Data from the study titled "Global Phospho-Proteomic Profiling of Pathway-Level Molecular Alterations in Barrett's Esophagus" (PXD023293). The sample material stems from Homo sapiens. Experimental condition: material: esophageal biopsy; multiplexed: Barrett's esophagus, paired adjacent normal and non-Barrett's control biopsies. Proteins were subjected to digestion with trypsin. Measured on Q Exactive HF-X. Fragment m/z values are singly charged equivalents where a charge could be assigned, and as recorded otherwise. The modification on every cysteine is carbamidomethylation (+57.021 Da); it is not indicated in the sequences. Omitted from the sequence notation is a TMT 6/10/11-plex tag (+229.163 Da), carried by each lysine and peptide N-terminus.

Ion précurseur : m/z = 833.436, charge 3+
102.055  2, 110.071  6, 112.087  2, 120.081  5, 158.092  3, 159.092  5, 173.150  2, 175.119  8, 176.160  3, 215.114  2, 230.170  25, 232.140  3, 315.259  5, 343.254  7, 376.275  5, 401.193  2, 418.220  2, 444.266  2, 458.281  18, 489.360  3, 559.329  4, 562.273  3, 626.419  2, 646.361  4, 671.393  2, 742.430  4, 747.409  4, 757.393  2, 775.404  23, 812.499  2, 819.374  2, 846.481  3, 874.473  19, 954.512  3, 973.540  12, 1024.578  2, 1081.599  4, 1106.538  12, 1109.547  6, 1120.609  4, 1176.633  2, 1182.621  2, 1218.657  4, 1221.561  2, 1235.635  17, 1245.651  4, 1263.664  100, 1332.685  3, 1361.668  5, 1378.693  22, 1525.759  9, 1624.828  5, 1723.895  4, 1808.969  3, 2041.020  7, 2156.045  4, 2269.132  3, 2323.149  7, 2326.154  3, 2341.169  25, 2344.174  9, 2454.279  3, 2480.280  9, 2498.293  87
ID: LDTSEVVFN(deam)SKEQGSWGR, firm
Elemental formula: C104[13C]8H174N26[15N]2O36
Theoretical neutral mass: 2497.2855 Da
Share of listed intensity explained: 77%
Bonds covered: 16 of 17
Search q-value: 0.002
Species: Homo sapiens
Residues whose order the peaks leave open: G14-S15
Peak assignments:
mz,ion
1263.664,y9+
2498.293,precursor+
230.170,tag ion
775.404,b5+
1378.693,y10+
874.473,b6+
458.281,b2+
1235.635,b9+
973.540,b7+
1525.759,y11+
175.119,y1+
343.254,b1+
2041.020,y16+
1624.828,y12+
120.081,Imm-F
1361.668,y10-NH3+
315.259,a1+
159.092,Imm-W
1120.609,b8+
646.361,b4+
2156.045,y17+
1723.895,y13+
1245.651,y9-H2O+
559.329,b3+
747.409,a5+
562.273,y5+
846.481,a6+
158.092,y1-NH3+
1808.969,b12+
232.140,y2+
1176.633,y8+
757.393,b5-H2O+
401.193,y3-NH3+
102.055,Imm-E
112.087,Imm-R-NH3
819.374,y7+
215.114,y2-NH3+
418.220,y3+